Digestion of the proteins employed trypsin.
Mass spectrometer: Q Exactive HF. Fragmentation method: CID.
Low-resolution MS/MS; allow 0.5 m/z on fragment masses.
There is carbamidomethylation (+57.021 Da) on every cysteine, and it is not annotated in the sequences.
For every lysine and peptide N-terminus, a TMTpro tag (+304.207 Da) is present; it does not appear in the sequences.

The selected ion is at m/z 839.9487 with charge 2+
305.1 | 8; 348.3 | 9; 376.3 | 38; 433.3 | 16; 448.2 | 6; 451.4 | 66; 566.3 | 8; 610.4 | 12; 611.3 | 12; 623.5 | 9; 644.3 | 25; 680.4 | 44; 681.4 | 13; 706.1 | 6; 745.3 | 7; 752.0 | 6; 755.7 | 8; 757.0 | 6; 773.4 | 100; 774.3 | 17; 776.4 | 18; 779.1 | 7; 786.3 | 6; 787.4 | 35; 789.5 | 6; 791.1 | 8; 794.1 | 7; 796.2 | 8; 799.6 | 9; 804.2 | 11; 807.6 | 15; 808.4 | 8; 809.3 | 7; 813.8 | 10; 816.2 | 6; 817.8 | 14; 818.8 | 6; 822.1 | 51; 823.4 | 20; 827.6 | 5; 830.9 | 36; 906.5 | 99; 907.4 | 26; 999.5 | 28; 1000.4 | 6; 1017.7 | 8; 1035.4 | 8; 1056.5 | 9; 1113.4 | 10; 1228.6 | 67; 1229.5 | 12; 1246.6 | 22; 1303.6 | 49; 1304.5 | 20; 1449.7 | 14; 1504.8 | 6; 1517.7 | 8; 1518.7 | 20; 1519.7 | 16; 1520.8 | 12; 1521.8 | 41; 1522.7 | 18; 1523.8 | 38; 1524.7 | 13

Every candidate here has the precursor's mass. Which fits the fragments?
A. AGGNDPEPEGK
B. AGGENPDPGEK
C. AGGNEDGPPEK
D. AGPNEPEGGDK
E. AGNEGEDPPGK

Candidate D, AGPNEPEGGDK.

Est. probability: 0.99
Peak assignments: 348.3 [a1] | 376.3 [b1] | 433.3 [b2] | 451.4 [y1] | 566.3 [y2] | 623.5 [y3] | 644.3 [b4] | 680.4 [y4] | 681.4 [y4 isotope] | 745.3 [a5] | 773.4 [b5] | 774.3 [b5 isotope] | 830.9 [parent-H2O++] | 906.5 [y6] | 907.4 [y6 isotope] | 999.5 [b7] | 1000.4 [b7 isotope] | 1035.4 [y7] | 1056.5 [b8] | 1113.4 [b9] | 1228.6 [b10] | 1229.5 [b10 isotope] | 1246.6 [y9] | 1303.6 [y10] | 1304.5 [y10 isotope]